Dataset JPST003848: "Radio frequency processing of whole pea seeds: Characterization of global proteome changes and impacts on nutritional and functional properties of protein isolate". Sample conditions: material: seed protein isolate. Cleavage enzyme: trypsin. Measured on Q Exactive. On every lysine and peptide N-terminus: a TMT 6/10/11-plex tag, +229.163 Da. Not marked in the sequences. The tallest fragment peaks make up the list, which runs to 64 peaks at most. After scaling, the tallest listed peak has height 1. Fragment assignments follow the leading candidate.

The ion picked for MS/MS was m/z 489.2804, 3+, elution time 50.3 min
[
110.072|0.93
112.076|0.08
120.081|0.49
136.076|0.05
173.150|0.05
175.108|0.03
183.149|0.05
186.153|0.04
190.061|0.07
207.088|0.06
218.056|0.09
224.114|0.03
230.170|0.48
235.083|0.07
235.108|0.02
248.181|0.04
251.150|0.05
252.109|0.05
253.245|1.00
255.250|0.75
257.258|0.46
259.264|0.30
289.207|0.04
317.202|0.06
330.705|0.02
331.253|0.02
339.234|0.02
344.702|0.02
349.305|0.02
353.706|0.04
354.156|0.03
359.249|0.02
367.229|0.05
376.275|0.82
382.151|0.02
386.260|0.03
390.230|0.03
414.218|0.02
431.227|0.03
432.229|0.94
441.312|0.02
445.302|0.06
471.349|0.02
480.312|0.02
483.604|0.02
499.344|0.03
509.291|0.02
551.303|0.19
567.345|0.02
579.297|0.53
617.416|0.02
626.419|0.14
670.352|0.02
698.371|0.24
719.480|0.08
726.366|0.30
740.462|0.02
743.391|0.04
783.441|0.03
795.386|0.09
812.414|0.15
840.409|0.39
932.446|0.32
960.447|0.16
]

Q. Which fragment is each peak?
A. {"110.072": "immonium H", "120.081": "immonium F", "224.114": "int NH-CO", "230.170": "whole tag", "251.150": "int HL", "252.109": "int NH", "289.207": "a1", "317.202": "b1", "359.249": "y1-NH3", "376.275": "y1", "414.218": "b2-H2O", "432.229": "b2", "471.349": "y2-H2O", "483.604": "precursor-NH3+++", "509.291": "y6-NH3++", "551.303": "a3", "579.297": "b3", "626.419": "y3", "698.371": "a4", "726.366": "b4", "740.462": "y4", "812.414": "a5", "840.409": "b5", "960.447": "b6-NH3"}

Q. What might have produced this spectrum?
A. SDFFNHLK (0.99)

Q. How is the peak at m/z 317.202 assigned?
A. mz=317.202; ion=b1; description=the first residue (S), charge 1+

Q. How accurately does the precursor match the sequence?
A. m/z calculated: 489.2783. Resulting error: +4.3 ppm.

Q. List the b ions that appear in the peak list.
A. b1, b2, b3, b4 and b5.